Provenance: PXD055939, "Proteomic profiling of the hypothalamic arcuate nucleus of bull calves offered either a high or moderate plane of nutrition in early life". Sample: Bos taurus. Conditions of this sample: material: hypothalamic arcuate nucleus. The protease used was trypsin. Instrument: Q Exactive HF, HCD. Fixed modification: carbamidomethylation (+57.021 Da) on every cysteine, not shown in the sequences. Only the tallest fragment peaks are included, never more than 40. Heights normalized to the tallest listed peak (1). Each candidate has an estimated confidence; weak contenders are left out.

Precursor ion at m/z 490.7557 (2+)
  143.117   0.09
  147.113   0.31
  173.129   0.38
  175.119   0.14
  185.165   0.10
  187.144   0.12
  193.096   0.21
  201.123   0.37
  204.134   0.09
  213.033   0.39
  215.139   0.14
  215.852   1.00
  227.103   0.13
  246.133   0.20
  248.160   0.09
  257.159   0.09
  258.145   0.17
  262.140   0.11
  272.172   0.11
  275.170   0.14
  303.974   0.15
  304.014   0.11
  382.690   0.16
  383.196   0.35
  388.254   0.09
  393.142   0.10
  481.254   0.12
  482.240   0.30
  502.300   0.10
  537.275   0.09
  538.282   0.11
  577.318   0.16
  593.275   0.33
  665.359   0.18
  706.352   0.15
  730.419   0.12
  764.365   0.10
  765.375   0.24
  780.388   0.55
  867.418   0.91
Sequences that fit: {"ISYNDLQK": "98%"}
Monoisotopic mass: 979.4975 Da
Mass error: -0.6 ppm
Matched intensity: 40%
Bonds covered: 5 of 7
Protein match: E3 ubiquitin-protein ligase RNF213 (LOC509283, A0A3Q1LV49)
Location: 1067-1074
Species: Bos taurus
Precursor neutral mass: 979.497 Da
Order not shown by the fragments: Y3-D5
Peak assignments: y1 (147.11); a2 (173.13); b2 (201.12); y2-H2O (257.16); y2-NH3 (258.15); y2 (275.17); y3 (388.25); int(YND) (393.14); precursor-NH3²⁺ (482.24); b6 (706.35); y6 (780.39); y7 (867.42)